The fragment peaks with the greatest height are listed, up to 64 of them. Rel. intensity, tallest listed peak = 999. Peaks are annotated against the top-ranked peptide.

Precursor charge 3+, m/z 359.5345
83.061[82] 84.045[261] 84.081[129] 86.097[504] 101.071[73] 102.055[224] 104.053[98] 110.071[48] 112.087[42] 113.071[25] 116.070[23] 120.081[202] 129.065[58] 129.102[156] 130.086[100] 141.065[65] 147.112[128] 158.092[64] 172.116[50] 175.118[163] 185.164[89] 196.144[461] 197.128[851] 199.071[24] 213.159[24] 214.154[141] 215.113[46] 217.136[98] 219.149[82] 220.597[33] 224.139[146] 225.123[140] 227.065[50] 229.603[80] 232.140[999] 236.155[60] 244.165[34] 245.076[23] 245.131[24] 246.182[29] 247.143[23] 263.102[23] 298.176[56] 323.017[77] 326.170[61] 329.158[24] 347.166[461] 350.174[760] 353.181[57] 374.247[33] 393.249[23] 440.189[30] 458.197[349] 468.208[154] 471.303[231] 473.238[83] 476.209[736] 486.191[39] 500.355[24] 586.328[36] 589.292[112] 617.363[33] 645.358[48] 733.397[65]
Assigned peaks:
- y(1) +R, 175.118
- y(3) +AK, 374.247
- y(4) +P, 471.303
- y(4) 2+, 236.155
- y(5) +D, 586.328
- y(6) +F, 733.397
- b(2) +ML, 245.131
- y(1)-NH3, 158.092
- a(2), 217.136
- immonium K-NH3, 84.081
- immonium L/I, 86.097
- immonium M, 104.053
- immonium R-NH3, 112.087
- immonium F, 120.081
Best hit: MLVFDPAKR
Conf.: secure, 99%
Modifications: none | Molecular formula: C49H81N13O12S | Calculated mass: 1075.5848 Da | Precursor error: -2.9 ppm | Share of listed intensity explained: 18% | Measured neutral mass: 1075.582 Da | Stretches of unproven order: M1-L2, A7-K8

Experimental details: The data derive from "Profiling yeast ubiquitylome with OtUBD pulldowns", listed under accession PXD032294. Organism: Saccharomyces cerevisiae. Sample details: material: whole cell lysate, affinity pulldown eluate; medium: YPD; time: mid-exponential phase. Digestion of the proteins employed trypsin. The peptides were measured on Q Exactive.